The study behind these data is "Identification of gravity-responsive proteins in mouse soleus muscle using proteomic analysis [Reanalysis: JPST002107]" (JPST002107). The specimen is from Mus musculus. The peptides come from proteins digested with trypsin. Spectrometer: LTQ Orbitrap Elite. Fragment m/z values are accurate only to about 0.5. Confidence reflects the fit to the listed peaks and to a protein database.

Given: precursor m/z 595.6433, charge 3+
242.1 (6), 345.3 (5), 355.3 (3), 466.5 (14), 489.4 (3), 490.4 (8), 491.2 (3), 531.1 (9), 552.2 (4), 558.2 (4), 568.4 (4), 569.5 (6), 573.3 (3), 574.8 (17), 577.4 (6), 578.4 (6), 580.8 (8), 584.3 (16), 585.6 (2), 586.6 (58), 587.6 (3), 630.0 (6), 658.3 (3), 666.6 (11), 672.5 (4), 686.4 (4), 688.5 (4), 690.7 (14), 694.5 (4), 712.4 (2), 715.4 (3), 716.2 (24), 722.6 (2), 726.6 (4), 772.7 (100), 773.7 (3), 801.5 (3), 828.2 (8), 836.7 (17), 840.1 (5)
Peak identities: 242.1 is b2 | 355.3 is b3 | 573.3 is y9 2+ | 666.6 is y10 2+ | 716.2 is y11 2+ | 772.7 is y12 2+ | 836.7 is y13 2+
Top hit: IQLVE(+57.02)EELDRAQER
Posterior probability: 25%
Also possible: IQLVEEELD(+57.02)RAQER (20%); IQLVEEE(+57.02)LDRAQER (20%); IQLVEEELDRAQE(+57.02)R (5%)